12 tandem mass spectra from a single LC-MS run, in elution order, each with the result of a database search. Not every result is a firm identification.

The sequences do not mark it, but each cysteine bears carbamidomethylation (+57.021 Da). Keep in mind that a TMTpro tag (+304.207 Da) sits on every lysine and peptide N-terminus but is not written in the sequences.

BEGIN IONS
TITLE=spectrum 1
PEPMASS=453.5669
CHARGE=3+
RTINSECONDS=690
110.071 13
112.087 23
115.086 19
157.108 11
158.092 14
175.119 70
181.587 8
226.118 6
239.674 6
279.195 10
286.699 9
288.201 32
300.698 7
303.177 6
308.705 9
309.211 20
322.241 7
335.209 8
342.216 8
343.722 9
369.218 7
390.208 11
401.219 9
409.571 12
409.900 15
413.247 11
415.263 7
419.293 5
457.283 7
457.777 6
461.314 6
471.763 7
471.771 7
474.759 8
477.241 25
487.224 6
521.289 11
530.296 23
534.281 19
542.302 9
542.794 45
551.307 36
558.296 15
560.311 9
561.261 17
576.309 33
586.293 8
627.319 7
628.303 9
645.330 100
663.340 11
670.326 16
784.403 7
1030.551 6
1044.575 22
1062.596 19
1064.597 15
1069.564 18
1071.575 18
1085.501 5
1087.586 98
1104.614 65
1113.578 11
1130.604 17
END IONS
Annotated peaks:
  175.12 y1+
  461.31 b1+
  309.21 b2++
  157.11 y1-H2O+
  158.09 y1-NH3+
  300.70 b2-NH3++
  343.72 b3-H3PO4++
  112.09 Imm-R-NH3
Peptide candidates: {"RRS[Phospho]SSPER": 0.70, "RRSSS[Phospho]PER": 0.15}
These differ only in where the modification sits.

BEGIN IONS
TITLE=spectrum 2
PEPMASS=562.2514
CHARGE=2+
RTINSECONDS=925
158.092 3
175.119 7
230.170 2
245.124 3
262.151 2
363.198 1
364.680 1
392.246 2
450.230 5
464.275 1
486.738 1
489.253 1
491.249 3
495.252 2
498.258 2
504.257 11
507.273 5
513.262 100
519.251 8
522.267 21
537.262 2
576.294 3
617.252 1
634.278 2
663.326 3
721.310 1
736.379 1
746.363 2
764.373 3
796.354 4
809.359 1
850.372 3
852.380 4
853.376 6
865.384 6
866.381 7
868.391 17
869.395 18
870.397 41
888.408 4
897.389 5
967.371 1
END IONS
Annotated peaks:
  175.12 y1+
  262.15 y2+
  363.20 y3+
  450.23 y4+
  392.25 b1+
  507.27 b2+
  158.09 y1-NH3+
  245.12 y2-NH3+
  519.25 y5-H3PO4+
  634.28 y6-H3PO4+
  576.29 b3-H3PO4+
  663.33 b4-H3PO4+
  764.37 b5-H3PO4+
  513.26 precursor-H3PO4++
Peptide candidates: {"SDS[Phospho]STSR": 0.98}

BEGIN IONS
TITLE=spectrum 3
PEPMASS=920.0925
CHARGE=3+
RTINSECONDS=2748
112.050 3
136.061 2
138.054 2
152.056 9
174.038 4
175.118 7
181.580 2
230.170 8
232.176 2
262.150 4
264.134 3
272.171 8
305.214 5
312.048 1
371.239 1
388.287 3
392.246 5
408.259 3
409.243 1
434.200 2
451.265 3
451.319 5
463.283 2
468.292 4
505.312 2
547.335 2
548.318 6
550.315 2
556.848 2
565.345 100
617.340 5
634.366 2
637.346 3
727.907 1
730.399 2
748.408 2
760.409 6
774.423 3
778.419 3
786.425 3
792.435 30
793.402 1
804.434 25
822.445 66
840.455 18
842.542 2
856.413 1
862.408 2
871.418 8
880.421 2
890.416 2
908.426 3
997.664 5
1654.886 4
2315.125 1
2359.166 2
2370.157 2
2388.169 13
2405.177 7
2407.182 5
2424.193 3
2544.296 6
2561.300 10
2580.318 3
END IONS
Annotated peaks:
  451.32 y1+
  997.66 y3+
  556.85 y4++
  392.25 b1+
  463.28 b2+
  550.32 b3+
  637.35 b4+
  727.91 y8-H3PO4++
  792.44 y9-H3PO4++
  1654.89 y10-H3PO4+
  793.40 b6-H3PO4+
  908.43 b7-H3PO4+
  305.21 cleaved tag
Peptide candidates: {"SASSS[Phospho]SDAEGS[Phospho]SEDNKK": 0.30, "SASSSS[Phospho]DAEGS[Phospho]SEDNKK": 0.20, "SASSS[Phospho]SDAEGSS[Phospho]EDNKK": 0.20, "SASSSS[Phospho]DAEGSS[Phospho]EDNKK": 0.15}
These differ only in where the modification sits.

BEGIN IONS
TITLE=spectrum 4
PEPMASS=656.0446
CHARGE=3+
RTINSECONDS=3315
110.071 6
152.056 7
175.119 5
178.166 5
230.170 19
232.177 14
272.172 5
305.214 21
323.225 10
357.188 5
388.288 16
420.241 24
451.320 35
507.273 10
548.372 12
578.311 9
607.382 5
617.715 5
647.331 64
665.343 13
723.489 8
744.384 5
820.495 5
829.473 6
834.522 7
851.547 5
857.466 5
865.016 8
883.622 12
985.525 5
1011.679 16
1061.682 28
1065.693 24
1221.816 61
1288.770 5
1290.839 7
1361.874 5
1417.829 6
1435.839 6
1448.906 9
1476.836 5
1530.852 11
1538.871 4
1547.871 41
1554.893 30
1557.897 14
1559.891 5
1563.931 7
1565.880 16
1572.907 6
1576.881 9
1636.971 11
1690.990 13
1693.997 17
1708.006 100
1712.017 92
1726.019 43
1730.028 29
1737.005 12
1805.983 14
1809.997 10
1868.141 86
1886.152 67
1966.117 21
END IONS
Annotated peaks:
  451.32 y1+
  883.62 y2+
  1011.68 y3+
  1221.82 y5+
  420.24 b1+
  507.27 b2+
  578.31 b3+
  1290.84 y6-H3PO4+
  1361.87 y7-H3PO4+
  1448.91 y8-H3PO4+
  647.33 b4-H3PO4+
  744.38 b5-H3PO4+
  857.47 b6-H3PO4+
  985.53 b7-H3PO4+
  1417.83 b8-H3PO4+
  1966.12 precursor+
  305.21 cleaved tag
Peptide candidates: {"DSAS[Phospho]PIQKK": 0.99}

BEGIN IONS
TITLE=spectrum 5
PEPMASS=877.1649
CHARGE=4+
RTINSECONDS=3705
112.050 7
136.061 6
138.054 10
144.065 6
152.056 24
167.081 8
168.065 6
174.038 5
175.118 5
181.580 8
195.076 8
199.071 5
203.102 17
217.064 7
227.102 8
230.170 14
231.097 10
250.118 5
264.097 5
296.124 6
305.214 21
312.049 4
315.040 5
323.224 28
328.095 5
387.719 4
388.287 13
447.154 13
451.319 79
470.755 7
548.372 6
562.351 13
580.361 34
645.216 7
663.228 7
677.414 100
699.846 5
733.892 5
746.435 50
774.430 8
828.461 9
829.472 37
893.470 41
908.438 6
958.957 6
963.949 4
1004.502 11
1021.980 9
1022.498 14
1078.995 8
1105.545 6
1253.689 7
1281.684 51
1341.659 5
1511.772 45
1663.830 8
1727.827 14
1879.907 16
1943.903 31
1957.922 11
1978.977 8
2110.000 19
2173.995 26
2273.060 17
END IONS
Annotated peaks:
  451.32 y1+
  580.36 y2+
  677.41 y3+
  1341.66 b10+
  699.85 b11++
  1511.77 b12+
  1957.92 b16+
  2174.00 b18+
  2273.06 b19+
  562.35 y2-H2O+
  746.44 y4-H3PO4+
  893.47 y5-H3PO4+
  2110.00 b18-CH4SO+
  1079.00 b18-NH3++
  227.10 internal-EP
  315.04 internal-M[Oxidation]S[Phospho]
  447.15 internal-PSM[Oxidation]D
  663.23 internal-PSM[Oxidation]DSE
  305.21 cleaved tag
Peptide candidates: {"TEPGTATNHQGLPSM[Oxidation]DSEVLEM[Oxidation]S[Phospho]PEK": 0.90}

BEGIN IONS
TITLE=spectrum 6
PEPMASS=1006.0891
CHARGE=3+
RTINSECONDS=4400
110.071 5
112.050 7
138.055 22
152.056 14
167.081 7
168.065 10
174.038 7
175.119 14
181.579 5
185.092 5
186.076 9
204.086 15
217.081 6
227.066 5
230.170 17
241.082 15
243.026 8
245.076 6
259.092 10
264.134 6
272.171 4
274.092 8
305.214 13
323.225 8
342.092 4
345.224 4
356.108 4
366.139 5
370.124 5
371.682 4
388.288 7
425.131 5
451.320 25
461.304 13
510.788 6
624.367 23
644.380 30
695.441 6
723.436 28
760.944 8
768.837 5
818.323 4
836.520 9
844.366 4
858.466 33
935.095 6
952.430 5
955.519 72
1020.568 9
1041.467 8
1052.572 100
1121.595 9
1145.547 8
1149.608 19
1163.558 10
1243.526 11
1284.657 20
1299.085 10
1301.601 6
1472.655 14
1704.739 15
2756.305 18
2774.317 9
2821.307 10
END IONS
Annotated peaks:
  175.12 y1+
  345.22 y3+
  858.47 y8+
  955.52 y9+
  1052.57 y10+
  371.68 b3++
  1041.47 b6+
  1243.53 b8+
  1121.60 y11-H3PO4+
  1284.66 y12-H3PO4+
  644.38 b3-H3PO4+
  1145.55 b8-H3PO4+
  768.84 b11-H3PO4++
  305.21 cleaved tag
Peptide candidates: {"NRS[Phospho]PSDSDM[Oxidation]EDYS[Phospho]PPPSLSEVAR": 0.90}

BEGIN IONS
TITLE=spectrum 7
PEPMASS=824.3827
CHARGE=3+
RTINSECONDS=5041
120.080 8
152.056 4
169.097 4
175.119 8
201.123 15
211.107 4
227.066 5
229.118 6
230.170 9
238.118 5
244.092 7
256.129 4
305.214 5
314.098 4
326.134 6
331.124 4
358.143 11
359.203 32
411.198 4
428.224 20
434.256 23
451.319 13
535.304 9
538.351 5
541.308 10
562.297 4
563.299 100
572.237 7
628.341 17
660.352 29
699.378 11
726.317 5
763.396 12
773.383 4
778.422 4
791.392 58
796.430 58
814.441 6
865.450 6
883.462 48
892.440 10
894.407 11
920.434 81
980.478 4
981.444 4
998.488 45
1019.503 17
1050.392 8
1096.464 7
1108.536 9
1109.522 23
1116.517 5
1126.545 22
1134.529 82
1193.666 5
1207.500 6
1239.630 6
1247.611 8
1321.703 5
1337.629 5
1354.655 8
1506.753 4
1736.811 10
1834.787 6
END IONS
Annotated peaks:
  175.12 y1+
  359.20 y3+
  726.32 y6+
  894.41 y8+
  981.44 y9+
  1096.46 y10+
  434.26 b1+
  563.30 b2+
  660.35 b3+
  791.39 b4+
  920.43 b5+
  1019.50 b6+
  1134.53 b7+
  1247.61 b8+
  428.22 y4-H3PO4+
  541.31 y5-H3PO4+
  628.34 y6-H3PO4+
  699.38 y7-H3PO4+
  796.43 y8-H3PO4+
  883.46 y9-H3PO4+
  998.49 y10-H3PO4+
  1126.55 y11-H3PO4+
  1207.50 y11-NH3+
  1239.63 y12-H3PO4+
  1354.66 y13-H3PO4+
  773.38 b4-H2O+
  1116.52 b7-H2O+
  535.30 a2+
  763.40 a4+
  892.44 a5+
  169.10 internal-PA
  201.12 internal-SI
  211.11 internal-EV-H2O
  229.12 internal-EV
  238.12 internal-SPA-H2O
  244.09 internal-QD
  256.13 internal-SPA
  331.12 internal-QDS
  358.14 internal-EPM
  572.24 internal-PMEVD
  305.21 cleaved tag
Peptide candidates: {"EEPMEVDIQDSPASIS[Phospho]PSR": 0.99}

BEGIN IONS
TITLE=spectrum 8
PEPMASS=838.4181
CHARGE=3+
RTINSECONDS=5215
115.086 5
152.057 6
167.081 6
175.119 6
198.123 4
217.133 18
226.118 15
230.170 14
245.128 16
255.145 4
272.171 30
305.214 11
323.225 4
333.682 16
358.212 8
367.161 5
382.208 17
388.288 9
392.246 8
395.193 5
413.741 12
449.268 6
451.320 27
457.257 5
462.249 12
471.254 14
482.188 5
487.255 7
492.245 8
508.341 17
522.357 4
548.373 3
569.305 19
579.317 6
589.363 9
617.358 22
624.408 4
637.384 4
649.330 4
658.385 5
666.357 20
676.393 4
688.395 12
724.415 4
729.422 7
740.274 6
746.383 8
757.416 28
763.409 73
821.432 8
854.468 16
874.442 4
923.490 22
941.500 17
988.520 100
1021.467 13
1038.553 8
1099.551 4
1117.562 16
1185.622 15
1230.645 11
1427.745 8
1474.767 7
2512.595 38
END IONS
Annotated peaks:
  175.12 y1+
  272.17 y2+
  569.31 y5+
  666.36 y6+
  333.68 y6++
  763.41 y7+
  382.21 y7++
  988.52 y9+
  1117.56 y10+
  1230.65 y11+
  1474.77 y13+
  392.25 b1+
  449.27 b2+
  617.36 b4+
  688.40 b5+
  255.15 y2-NH3+
  649.33 y6-NH3+
  746.38 y7-NH3+
  874.44 y8-NH3+
  1099.55 y10-H2O+
  757.42 b6-H3PO4+
  854.47 b7-H3PO4+
  941.50 b8-H3PO4+
  1021.47 b8-H2O+
  1038.55 b9-H3PO4+
  1185.62 b10-H3PO4+
  1427.75 b12-H3PO4+
  589.36 a4+
  198.12 internal-PQ-CO
  217.13 internal-PF-CO
  226.12 internal-PQ
  245.13 internal-PF
  358.21 internal-PFL
  395.19 internal-PPAE
  487.26 internal-PFLE
  492.25 internal-PPPAE
  305.21 cleaved tag
Peptide candidates: {"SGPAAS[Phospho]PSPFLEPQPPPAEPR": 0.95}

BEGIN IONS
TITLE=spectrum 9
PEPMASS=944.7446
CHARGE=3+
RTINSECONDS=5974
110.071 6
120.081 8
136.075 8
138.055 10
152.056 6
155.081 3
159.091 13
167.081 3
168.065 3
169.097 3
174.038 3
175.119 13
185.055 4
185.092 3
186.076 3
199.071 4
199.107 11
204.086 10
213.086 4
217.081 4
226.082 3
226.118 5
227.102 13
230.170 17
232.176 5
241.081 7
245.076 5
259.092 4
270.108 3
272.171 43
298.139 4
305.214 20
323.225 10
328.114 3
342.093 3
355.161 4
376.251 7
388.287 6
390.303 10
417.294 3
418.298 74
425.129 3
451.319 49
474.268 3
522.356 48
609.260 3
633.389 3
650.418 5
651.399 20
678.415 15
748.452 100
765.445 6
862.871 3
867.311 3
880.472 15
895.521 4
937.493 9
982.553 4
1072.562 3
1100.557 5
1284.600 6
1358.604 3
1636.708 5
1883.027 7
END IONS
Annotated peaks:
  451.32 y1+
  522.36 y2+
  651.40 y3+
  748.45 y4+
  895.52 y5+
  982.55 y6+
  418.30 b1+
  678.42 b3+
  765.45 b4+
  880.47 b5+
  937.49 b6+
  1100.56 b7+
  633.39 y3-H2O+
  1284.60 b9-H3PO4+
  390.30 a1+
  650.42 a3+
  1072.56 a7+
  199.11 internal-PE-CO
  227.10 internal-PE
  298.14 internal-PEA
  120.08 Imm-F
  136.08 Imm-Y
  305.21 cleaved tag
Peptide candidates: {"LPYSDGYS[Phospho]DAS[Phospho]DDSFPEAK": 0.95}

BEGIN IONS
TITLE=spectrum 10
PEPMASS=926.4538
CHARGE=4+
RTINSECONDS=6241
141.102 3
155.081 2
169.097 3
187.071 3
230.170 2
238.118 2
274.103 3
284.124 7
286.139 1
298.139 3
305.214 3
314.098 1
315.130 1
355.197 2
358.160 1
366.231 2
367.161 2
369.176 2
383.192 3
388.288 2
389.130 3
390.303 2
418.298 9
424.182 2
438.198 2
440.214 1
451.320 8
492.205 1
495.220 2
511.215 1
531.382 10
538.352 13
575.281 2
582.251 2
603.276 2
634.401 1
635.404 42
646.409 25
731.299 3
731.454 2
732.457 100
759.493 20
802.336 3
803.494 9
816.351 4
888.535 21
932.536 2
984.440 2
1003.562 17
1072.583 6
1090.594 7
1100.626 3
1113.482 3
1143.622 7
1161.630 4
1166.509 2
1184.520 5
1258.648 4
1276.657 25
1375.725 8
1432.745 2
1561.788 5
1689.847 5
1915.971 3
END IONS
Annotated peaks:
  451.32 y1+
  538.35 y2+
  635.40 y3+
  732.46 y4+
  803.49 y5+
  932.54 y6+
  1100.63 y8+
  418.30 b1+
  531.38 b2+
  646.41 b3+
  759.49 b4+
  888.54 b5+
  1003.56 b6+
  1090.59 b7+
  1161.63 b8+
  1276.66 b9+
  1375.73 b10+
  1432.75 b11+
  1561.79 b12+
  1689.85 b13+
  1915.97 y17-H3PO4+
  1072.58 b7-H2O+
  1143.62 b8-H2O+
  1258.65 b9-H2O+
  390.30 a1+
  141.10 internal-PA-CO
  155.08 internal-PG
  169.10 internal-PA
  187.07 internal-AD
  274.10 internal-DSA
  284.12 internal-PGE
  286.14 internal-ADV
  298.14 internal-PAE
  315.13 internal-GEQ
  358.16 internal-DLE
  369.18 internal-PAEA
  383.19 internal-PGEV
  389.13 internal-DSAD
  440.21 internal-PGEVG
  603.28 internal-PGEVGY
  305.21 cleaved tag
Peptide candidates: {"LIDLEDSADVGEQPGEVGYSGS[Phospho]PAEAPPSK": 0.70, "LIDLEDSADVGEQPGEVGYS[Phospho]GSPAEAPPSK": 0.25}
These differ only in where the modification sits.

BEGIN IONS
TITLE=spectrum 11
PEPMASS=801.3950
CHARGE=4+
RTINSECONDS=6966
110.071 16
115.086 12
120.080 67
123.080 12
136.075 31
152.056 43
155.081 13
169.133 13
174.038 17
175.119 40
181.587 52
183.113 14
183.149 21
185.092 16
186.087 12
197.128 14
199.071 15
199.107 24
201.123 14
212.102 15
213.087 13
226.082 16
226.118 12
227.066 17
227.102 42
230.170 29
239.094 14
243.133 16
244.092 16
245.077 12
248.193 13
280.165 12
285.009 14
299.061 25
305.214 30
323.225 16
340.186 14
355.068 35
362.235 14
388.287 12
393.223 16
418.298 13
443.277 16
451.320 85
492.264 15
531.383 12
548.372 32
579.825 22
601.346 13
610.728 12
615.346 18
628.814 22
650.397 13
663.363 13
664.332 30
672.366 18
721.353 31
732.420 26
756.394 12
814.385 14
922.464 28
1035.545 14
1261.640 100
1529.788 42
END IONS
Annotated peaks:
  175.12 y1+
  393.22 y3+
  922.46 y8+
  1035.55 y9+
  1261.64 y11+
  492.26 b5++
  628.81 b8++
  664.33 b9++
  721.35 b10++
  814.39 b12++
  443.28 b5-H3PO4++
  579.83 b8-H3PO4++
  615.35 b9-H3PO4++
  672.37 b10-H3PO4++
  1529.79 b12-H3PO4+
  340.19 internal-PEL
  120.08 Imm-F
  305.21 cleaved tag
Peptide candidates: {"RLS[Phospho]LESEGANEGATAAPELSALEEAFR": 0.85}

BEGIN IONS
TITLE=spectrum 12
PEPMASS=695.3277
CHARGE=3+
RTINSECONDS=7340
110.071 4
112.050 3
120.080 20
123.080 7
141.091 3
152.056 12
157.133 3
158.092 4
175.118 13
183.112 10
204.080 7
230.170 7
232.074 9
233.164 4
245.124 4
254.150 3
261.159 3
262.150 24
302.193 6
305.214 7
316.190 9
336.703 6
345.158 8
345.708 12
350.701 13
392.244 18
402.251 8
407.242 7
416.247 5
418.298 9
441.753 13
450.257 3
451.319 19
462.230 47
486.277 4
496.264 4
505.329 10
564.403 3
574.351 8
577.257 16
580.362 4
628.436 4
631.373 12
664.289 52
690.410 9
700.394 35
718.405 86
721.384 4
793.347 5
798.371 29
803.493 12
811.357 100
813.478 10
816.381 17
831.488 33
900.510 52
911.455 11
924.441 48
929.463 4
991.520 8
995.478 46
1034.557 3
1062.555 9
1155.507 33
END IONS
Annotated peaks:
  175.12 y1+
  262.15 y2+
  462.23 y4+
  577.26 y5+
  664.29 y6+
  811.36 y7+
  924.44 y8+
  995.48 y9+
  1155.51 y10+
  392.24 b1+
  505.33 b2+
  816.38 b5+
  929.46 b6+
  158.09 y1-NH3+
  245.12 y2-NH3+
  793.35 y7-H2O+
  574.35 b3-H3PO4+
  631.37 b4-H3PO4+
  718.41 b5-H3PO4+
  798.37 b5-H2O+
  831.49 b6-H3PO4+
  911.46 b6-H2O+
  991.52 b7-H3PO4+
  1062.56 b8-H3PO4+
  204.08 internal-CA-CO
  232.07 internal-CA
  233.16 internal-LF-CO
  261.16 internal-LF
  345.16 internal-LCA
  120.08 Imm-F
  305.21 cleaved tag
Peptide candidates: {"SLS[Phospho]GSLCALFSDAESR": 0.99}

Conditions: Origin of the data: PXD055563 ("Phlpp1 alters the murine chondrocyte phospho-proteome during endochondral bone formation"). Derived from Mus musculus. Recorded for this sample: material: chondrocytes; extract: phosphopeptide enriched (Fe-NTA); fraction: 02. Digestion of the proteins employed trypsin. Instrument of acquisition: Orbitrap Fusion Lumos.